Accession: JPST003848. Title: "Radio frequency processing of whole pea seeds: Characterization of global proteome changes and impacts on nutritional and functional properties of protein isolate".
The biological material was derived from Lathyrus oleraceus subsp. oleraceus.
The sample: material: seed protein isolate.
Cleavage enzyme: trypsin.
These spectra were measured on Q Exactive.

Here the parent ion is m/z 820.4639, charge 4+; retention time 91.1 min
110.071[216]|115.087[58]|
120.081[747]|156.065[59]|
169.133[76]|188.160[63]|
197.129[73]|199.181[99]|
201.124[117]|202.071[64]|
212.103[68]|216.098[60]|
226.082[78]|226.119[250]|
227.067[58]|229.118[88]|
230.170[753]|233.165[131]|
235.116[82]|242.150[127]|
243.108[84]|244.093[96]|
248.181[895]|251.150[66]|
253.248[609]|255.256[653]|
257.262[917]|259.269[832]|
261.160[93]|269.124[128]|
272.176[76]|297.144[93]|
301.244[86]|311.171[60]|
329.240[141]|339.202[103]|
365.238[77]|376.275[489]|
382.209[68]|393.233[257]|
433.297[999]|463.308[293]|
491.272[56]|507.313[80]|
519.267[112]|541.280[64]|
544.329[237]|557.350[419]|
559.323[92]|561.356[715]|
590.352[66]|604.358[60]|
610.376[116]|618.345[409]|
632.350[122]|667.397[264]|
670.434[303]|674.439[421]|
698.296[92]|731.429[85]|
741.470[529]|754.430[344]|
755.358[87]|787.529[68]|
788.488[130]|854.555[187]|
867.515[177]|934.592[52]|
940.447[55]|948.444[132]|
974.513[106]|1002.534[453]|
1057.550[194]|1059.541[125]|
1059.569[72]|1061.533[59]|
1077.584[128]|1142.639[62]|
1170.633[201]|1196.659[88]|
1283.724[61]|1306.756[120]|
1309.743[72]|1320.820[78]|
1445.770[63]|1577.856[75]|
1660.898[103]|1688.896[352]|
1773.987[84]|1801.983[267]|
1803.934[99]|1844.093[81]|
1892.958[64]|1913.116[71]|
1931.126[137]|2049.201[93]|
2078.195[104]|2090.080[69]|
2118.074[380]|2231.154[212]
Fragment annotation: 329.240 is b1 +[TMT6plex]-V | 557.350 is b3 +LD | 670.434 is b4 +L | 741.470 is b5 +A | 854.555 is b6 +I | 1320.820 is b10 | 1844.093 is b15 | 1931.126 is b16 +S | 2078.195 is b17 +F | 201.124 is y2-H2O | 1913.116 is b16-H2O | 301.244 is a1 | 120.081 is imm(F) | 230.170 is intact tag
Peptide candidates:
  [TMT6plex]-VLDLAIPVNRPGQIQSFLLSGNQNQQSI, probability 0.45
  [TMT6plex]-VLDLAIPVNRPGQLQSFLLSGNQNQQSI, probability 0.45
The sequence fits with Ile and with Leu.